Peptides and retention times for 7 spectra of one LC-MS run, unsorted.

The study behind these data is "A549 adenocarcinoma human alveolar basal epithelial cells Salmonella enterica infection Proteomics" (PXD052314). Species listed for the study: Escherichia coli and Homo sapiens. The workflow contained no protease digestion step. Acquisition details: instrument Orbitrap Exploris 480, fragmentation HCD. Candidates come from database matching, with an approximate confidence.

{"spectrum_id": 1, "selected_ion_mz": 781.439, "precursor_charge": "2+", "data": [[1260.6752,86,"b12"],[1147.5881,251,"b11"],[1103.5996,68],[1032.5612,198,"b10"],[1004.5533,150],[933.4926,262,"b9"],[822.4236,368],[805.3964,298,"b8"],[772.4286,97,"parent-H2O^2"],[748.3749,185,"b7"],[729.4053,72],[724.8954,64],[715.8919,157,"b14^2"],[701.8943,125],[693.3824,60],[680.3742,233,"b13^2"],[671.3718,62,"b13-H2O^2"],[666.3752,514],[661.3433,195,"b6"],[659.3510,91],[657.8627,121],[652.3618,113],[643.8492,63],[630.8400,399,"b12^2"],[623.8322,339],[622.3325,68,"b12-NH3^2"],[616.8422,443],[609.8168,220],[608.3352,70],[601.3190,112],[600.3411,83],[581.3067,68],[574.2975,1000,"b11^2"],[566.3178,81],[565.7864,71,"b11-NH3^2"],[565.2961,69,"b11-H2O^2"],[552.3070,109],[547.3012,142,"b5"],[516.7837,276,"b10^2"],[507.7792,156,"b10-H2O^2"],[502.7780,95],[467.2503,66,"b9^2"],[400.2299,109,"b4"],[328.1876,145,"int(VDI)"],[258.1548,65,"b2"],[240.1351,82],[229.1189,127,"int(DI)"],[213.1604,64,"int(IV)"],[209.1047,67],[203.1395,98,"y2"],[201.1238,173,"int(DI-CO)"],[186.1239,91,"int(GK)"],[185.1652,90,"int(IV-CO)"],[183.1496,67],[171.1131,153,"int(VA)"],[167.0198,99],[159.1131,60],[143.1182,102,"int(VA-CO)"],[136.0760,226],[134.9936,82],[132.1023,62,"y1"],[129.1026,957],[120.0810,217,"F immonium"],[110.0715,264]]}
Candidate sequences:
1. TRAAFNSGKVDIVAI, secure, 99%
RT: 54.7 min

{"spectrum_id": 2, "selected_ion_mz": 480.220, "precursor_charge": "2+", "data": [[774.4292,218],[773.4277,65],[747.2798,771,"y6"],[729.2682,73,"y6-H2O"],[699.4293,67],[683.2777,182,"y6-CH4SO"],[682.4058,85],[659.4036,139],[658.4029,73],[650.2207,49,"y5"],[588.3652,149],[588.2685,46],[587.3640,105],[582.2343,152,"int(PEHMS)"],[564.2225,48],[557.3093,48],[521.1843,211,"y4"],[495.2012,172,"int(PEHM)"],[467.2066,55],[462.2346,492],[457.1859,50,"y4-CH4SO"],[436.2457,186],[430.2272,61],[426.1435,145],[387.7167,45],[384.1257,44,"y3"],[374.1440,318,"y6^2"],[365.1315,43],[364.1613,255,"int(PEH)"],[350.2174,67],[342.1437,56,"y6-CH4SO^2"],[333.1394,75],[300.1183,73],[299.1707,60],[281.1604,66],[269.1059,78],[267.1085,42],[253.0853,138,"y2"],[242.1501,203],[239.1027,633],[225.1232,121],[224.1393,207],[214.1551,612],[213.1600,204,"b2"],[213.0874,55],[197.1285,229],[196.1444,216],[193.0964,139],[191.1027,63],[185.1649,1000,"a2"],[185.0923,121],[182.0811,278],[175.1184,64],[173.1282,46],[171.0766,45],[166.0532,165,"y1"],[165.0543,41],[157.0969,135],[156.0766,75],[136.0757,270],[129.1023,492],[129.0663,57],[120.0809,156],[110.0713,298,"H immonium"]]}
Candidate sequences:
1. VLPEHMSM[Oxidation], secure, 99%
RT: 27.5 min

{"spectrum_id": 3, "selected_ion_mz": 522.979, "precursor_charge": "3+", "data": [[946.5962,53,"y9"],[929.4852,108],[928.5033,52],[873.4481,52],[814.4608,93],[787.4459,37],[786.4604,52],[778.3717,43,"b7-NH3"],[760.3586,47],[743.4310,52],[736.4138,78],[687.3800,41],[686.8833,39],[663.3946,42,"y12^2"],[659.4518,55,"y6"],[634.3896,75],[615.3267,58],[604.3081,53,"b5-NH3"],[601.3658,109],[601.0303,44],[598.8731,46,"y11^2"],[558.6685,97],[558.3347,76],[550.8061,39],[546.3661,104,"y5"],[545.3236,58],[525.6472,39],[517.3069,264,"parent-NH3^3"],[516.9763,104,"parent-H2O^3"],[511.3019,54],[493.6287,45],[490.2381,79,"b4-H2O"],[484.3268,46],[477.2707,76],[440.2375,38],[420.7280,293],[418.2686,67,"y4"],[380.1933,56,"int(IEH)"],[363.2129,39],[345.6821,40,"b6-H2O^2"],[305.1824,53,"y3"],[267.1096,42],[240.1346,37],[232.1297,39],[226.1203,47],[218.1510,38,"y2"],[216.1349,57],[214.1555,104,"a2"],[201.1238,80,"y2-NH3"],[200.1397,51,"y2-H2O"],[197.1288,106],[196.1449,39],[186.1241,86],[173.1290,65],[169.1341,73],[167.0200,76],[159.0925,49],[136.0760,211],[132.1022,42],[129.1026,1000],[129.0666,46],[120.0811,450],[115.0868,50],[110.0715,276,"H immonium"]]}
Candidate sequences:
1. QIEHISSLIKLSKA, secure, 99%
RT: 49.7 min

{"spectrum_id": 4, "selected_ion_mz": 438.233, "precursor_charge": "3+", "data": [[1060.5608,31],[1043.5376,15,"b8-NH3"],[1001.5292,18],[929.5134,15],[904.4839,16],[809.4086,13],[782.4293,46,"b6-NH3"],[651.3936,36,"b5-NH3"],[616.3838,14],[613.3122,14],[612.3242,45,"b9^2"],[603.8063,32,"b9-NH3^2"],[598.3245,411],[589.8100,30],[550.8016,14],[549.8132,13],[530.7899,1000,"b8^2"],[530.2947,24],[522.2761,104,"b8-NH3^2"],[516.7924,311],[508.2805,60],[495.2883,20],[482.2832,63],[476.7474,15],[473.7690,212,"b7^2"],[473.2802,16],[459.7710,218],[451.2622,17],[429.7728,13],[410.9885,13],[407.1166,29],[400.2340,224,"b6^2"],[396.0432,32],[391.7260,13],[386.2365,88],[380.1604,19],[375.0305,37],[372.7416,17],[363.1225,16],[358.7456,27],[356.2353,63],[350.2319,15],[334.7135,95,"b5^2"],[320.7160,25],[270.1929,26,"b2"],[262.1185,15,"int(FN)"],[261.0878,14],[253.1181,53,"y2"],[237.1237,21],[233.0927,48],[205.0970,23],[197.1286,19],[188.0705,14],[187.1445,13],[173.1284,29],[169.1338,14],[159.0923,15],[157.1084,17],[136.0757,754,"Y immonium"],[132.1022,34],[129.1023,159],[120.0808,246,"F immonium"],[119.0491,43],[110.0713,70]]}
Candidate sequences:
1. RLIREMFNYA, secure, 99%
RT: 50.0 min

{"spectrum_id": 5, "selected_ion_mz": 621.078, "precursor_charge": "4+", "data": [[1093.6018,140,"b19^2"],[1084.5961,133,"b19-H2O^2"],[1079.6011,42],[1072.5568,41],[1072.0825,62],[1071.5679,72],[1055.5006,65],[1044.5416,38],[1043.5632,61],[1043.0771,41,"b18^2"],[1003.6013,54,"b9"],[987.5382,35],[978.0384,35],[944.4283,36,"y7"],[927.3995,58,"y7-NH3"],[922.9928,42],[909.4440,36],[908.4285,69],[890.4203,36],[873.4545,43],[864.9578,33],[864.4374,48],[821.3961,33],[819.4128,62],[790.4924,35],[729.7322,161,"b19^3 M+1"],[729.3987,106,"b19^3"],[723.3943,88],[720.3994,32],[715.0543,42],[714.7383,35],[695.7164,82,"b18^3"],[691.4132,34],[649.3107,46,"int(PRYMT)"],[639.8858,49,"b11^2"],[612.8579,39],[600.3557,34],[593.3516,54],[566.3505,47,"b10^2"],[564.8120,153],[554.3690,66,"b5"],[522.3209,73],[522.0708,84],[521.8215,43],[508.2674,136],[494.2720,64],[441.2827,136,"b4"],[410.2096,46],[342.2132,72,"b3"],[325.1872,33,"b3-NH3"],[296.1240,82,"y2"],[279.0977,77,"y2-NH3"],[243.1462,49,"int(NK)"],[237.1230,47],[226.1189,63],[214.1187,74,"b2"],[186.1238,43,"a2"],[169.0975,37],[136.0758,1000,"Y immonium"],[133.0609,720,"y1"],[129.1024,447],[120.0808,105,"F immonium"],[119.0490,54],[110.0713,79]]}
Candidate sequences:
1. VNKVIKSYAKFSATPRYMTYN, secure, 99%
RT: 43.6 min

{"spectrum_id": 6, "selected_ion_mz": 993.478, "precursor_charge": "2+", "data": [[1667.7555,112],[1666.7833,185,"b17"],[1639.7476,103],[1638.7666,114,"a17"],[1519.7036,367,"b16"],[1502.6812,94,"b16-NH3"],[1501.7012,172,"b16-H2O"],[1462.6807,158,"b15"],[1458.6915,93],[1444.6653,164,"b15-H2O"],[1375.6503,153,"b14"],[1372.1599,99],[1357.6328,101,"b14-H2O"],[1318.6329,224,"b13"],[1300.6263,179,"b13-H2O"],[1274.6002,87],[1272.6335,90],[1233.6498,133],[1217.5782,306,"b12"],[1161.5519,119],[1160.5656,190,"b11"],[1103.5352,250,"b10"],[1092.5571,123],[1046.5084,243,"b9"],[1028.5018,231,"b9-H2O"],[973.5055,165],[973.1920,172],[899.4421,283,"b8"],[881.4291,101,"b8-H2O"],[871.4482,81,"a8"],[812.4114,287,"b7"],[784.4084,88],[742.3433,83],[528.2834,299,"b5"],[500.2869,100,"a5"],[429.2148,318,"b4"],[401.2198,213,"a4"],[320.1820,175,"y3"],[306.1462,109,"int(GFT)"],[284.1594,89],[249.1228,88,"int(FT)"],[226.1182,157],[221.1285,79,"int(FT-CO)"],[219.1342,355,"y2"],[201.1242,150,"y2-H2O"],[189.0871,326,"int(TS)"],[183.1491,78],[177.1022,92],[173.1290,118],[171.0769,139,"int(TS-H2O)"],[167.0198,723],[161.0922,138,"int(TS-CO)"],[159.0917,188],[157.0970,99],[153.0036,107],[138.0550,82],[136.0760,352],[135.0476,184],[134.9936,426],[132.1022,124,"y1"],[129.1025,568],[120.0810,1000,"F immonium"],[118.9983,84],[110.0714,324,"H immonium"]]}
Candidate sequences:
1. [Gln->pyro-Glu]-QGFLVFHSFGGGTGSGFTSL, secure, 99%
RT: 103.1 min

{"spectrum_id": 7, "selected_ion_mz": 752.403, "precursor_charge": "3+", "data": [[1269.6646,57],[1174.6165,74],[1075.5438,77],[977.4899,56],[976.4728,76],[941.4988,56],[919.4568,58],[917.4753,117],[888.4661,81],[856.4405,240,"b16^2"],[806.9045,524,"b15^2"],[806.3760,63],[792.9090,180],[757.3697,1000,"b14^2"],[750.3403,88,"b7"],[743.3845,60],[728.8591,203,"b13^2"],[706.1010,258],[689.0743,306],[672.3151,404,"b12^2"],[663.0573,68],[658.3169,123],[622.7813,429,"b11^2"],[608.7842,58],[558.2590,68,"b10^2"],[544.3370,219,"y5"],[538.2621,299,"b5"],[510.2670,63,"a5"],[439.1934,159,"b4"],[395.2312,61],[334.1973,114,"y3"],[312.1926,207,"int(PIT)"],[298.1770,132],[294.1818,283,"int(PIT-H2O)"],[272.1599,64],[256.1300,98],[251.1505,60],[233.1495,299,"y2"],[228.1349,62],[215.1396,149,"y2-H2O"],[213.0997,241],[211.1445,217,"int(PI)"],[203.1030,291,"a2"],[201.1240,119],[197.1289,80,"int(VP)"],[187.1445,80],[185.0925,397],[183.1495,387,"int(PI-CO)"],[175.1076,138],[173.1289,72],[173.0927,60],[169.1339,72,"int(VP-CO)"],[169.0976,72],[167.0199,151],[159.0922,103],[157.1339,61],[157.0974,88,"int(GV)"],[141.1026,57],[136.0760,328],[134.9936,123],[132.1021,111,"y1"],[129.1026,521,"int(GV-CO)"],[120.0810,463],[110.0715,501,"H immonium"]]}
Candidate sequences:
1. TEAHVPDVHEEVLGVVPITTL, secure, 99%
RT: 78.7 min